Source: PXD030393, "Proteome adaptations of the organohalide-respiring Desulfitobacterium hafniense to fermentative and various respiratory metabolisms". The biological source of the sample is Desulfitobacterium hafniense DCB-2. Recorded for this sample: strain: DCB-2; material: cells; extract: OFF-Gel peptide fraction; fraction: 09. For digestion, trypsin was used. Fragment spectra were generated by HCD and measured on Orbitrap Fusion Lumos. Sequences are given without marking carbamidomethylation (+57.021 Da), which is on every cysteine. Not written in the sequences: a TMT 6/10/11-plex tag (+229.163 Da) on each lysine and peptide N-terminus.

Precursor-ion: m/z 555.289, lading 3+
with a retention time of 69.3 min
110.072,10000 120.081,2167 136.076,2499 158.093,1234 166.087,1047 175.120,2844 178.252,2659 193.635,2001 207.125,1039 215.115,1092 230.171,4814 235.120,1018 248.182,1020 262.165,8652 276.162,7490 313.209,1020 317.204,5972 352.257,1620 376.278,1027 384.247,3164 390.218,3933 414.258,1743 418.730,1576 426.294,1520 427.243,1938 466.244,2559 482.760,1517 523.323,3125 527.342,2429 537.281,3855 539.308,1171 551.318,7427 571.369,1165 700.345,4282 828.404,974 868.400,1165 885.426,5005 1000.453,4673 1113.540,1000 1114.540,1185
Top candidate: SPHLDGQYASFGR (prob. 99%)
Chemical formula: C71[13C]4H111N20[15N]O22 | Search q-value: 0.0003 | Source protein: Peptidyl-prolyl cis-trans isomerase (Dhaf_2997, B8FYU7) | Protein positions: 121-133 | Species: Desulfitobacterium hafniense | Termini: one end was not made by the enzyme | Residues the ladder does not order: S10-G12
Annotated peaks: Imm-H at 110.072; Imm-F at 120.081; Imm-Y at 136.076; y1-NH3 at 158.093; y1 at 175.120; int(PH-CO) at 207.125; y2-NH3 at 215.115; tag ion at 230.171; int(PH) at 235.120; b3^2 at 276.162; b1 at 317.204; b5^2 at 390.218; b2 at 414.258; b6^2 at 418.730; y4 at 466.244; b7^2 at 482.760; a3 at 523.323; y5 at 537.281; b3 at 551.318; y6 at 700.345; y7 at 828.404; y8-NH3 at 868.400; y8 at 885.426; y9 at 1000.453; y10 at 1113.540; y10 13C at 1114.540